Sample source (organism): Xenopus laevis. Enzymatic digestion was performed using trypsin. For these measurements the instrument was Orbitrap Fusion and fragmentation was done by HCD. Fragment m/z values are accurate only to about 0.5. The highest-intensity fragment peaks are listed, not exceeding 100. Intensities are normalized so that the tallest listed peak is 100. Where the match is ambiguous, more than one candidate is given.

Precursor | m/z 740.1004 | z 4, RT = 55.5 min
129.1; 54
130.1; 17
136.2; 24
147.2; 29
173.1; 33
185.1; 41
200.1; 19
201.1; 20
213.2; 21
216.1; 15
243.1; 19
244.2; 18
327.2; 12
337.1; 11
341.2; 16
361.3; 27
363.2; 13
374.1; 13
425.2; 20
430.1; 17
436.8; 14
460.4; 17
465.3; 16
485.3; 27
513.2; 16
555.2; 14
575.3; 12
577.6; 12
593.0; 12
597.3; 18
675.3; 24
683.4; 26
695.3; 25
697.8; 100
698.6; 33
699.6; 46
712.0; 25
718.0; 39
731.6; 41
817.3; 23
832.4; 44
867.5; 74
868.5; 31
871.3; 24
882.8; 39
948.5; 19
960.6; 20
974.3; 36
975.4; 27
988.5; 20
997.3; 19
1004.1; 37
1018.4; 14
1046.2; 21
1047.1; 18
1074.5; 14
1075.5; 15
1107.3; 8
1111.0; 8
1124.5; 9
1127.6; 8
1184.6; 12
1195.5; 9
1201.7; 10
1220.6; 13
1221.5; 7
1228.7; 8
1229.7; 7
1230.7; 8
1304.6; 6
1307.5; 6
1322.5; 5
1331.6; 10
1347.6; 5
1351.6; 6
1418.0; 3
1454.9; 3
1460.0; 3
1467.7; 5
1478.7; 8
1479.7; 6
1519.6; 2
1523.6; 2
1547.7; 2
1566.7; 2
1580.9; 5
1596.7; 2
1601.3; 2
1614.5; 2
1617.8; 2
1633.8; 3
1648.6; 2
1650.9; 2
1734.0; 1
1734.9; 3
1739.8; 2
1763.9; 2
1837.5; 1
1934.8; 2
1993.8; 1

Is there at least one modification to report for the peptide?
No, none to report.

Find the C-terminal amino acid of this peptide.
Arginine, symbol R.

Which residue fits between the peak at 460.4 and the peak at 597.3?
Delta = 136.9; match: histidine (H) (residue mass 137.1).

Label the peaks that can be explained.
  361.3 y3+ +GER
  460.4 y4+ +V
  597.3 y5+ +H
  974.3 y8+ +DDF
  1220.6 y10+ +FV
  675.3 y11++ +E
  1478.7 y12+ +E
  1993.8 y17+
  997.3 y17++
  1046.2 y18++ +P
  697.8 y18+++
  173.1 b2+ +TA
  699.6 b7+
  867.5 b9+ +PA
  1107.3 b21++
  1331.6 y11-H2O+
  988.5 y17-H2O++
  731.6 b15-H2O++
  868.5 b9+ M+1
  975.4 y8+ M+1
  1221.5 y10+ M+1

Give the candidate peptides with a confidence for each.
TATEKPAPAPPSETTEEFVDDFHVGER
Posterior probability: 99%
Could also be: -

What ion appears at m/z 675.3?
The ion observed at m/z 675.3 is y11++. It represents the last 11 residues (EFVDDFHVGER), charge 2+.